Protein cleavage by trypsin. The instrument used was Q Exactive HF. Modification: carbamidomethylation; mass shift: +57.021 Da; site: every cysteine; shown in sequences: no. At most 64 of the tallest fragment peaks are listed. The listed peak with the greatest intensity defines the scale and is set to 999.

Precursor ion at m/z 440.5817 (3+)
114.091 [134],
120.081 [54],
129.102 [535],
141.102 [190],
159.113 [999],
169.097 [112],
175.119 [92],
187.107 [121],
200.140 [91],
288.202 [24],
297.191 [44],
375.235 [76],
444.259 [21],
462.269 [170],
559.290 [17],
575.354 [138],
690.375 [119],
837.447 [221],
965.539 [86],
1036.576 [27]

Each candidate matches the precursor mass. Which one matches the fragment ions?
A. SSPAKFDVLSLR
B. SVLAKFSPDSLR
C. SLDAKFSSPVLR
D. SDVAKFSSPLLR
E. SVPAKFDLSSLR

E. The b and y ion matches total 3 for A, 4 for B, 2 for C, 2 for D and 10 for E.

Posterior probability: 0.99
Peaks accounted for:
120.081 immonium F
159.113 a2
169.097 b2-H2O
175.119 y1
187.107 b2
200.140 internal AK
288.202 y2
297.191 internal PAK
375.235 y3
444.259 y4-H2O
462.269 y4
559.290 internal PAKFD
575.354 y5
690.375 y6
837.447 y7
965.539 y8
1036.576 y9